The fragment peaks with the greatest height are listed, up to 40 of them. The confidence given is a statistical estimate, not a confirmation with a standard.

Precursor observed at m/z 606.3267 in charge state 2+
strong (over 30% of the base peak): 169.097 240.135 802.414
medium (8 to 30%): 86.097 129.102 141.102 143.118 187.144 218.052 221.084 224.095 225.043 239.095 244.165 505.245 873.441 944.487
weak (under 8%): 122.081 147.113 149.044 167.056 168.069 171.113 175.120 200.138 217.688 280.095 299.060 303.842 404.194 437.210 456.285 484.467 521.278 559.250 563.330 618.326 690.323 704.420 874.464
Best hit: VAPAAPSITC(+57.02)PK [99%]
Mods: carbamidomethylation on C10 | Monoisotopic mass: 1210.6380 Da | Precursor mass error: +0.7 ppm | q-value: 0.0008 | Protein: Procollagen C-endopeptidase enhancer 1 (Pcolce, Q61398) | Protein's organism: Mus musculus | Specificity: one end was not made by the enzyme
Labelled peaks:
ion	m/z
y(7)	802.414
internal APA	240.135
y(8)	873.441
y(2)	244.165
y(4)	505.245
a(2)	143.118
imm. L/I	86.097
y(1)-H2O	129.102
y(9)	944.487
y(3)	404.194
b(2)	171.113
y(5)	618.326
y(10)^2	521.278
y(1)	147.113

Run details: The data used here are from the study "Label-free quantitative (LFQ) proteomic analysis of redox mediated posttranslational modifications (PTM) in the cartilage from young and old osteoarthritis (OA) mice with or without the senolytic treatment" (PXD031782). The sample under study is from Mus musculus. Experimental condition: strain: C57BL/6; material: knee joint cartilage; health: osteoarthritis (anterior cruciate ligament transection). Proteolytic enzyme: trypsin. The measurements were made on Q Exactive HF.